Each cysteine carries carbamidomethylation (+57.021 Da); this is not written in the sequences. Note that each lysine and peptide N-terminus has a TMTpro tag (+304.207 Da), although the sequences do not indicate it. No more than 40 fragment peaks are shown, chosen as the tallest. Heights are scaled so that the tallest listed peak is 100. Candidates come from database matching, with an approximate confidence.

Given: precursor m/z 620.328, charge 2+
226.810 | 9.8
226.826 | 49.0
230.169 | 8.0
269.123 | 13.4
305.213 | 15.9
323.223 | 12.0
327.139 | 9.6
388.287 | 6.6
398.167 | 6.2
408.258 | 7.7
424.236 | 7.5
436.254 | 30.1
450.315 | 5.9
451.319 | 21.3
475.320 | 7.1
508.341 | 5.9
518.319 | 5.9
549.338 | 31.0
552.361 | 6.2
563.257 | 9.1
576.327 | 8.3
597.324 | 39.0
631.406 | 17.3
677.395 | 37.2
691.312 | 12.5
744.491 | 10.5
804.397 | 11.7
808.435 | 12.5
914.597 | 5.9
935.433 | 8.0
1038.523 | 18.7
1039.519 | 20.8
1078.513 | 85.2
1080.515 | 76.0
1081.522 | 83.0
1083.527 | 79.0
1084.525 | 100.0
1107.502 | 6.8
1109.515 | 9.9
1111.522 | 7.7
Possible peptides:
#1 MIQMQT(+27.99)R [high, 85%]
#2 another sequence or form [very low, 15%]
Calculated monoisotopic mass: 1238.6436 Da | Protein's organism: Bdellovibrio bacteriovorus | Measured neutral mass: 1238.641 Da | Stretches of unproven order: Q5-R7
Matched peaks:
226.810 | 9.8 n/a
226.826 | 49.0 n/a
230.169 | 8.0 n/a
269.123 | 13.4 n/a
305.213 | 15.9 whole tag
323.223 | 12.0 n/a
327.139 | 9.6 n/a
388.287 | 6.6 n/a
398.167 | 6.2 n/a
408.258 | 7.7 a1+
424.236 | 7.5 n/a
436.254 | 30.1 b1+
450.315 | 5.9 n/a
451.319 | 21.3 n/a
475.320 | 7.1 n/a
508.341 | 5.9 n/a
518.319 | 5.9 n/a
549.338 | 31.0 b2+
552.361 | 6.2 n/a
563.257 | 9.1 y4+
576.327 | 8.3 n/a
597.324 | 39.0 n/a
631.406 | 17.3 n/a
677.395 | 37.2 b3+
691.312 | 12.5 y5+
744.491 | 10.5 n/a
804.397 | 11.7 y6+
808.435 | 12.5 b4+
914.597 | 5.9 n/a
935.433 | 8.0 n/a
1038.523 | 18.7 n/a
1039.519 | 20.8 n/a
1078.513 | 85.2 n/a
1080.515 | 76.0 n/a
1081.522 | 83.0 n/a
1083.527 | 79.0 n/a
1084.525 | 100.0 n/a
1107.502 | 6.8 n/a
1109.515 | 9.9 n/a
1111.522 | 7.7 n/a

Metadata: The protein sample was treated with trypsin for digestion. Mass spectrometer: Orbitrap Fusion Lumos.